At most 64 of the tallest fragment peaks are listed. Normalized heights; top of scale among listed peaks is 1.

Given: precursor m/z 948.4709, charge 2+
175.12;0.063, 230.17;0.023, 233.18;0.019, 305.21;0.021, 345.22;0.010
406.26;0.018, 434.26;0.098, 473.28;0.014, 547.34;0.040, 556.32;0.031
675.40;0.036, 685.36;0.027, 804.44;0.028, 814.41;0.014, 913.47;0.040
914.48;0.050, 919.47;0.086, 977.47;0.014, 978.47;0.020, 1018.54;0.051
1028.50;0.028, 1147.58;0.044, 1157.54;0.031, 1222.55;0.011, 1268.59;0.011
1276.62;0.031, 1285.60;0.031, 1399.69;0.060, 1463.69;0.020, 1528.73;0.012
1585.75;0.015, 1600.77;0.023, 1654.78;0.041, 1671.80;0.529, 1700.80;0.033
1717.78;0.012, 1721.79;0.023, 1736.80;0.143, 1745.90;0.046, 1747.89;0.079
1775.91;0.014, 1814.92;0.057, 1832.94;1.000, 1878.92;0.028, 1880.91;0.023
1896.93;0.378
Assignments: y1 = 175.12, y3 = 345.22, y4 = 473.28, y8 = 977.47, b1 = 434.26, b2 = 547.34, b3 = 675.40, b4 = 804.44, b5 = 919.47, b6 = 1018.54, b7 = 1147.58, b8 = 1276.62, y5-CH4SO = 556.32, y6-CH4SO = 685.36, y7-CH4SO = 814.41, y8-CH4SO = 913.47, y9-CH4SO = 1028.50, y10-CH4SO = 1157.54, y11-CH4SO = 1285.60, a1 = 406.26, intact tag = 305.21
Likeliest peptide: [TMTpro]-ELQEDVEEM[Oxidation]QAVR (prob. 0.99)
PTMs: a TMTpro tag on the N-terminus and oxidation on M9 | Chemical formula: C72[13C]7H131N19[15N]2O30S | Mass error: +0.3 ppm | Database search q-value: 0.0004 | Observed mass: 1894.927 Da | Residues whose order the peaks leave open: A11-V12

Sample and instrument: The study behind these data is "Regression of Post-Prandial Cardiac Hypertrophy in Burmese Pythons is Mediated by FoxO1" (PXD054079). Taxonomy: Python bivittatus. Proteins were proteolysed with trypsin. The experiment used Q Exactive HF-X as its mass spectrometer. The software merged each recognised isotope cluster into one peak at charge 1.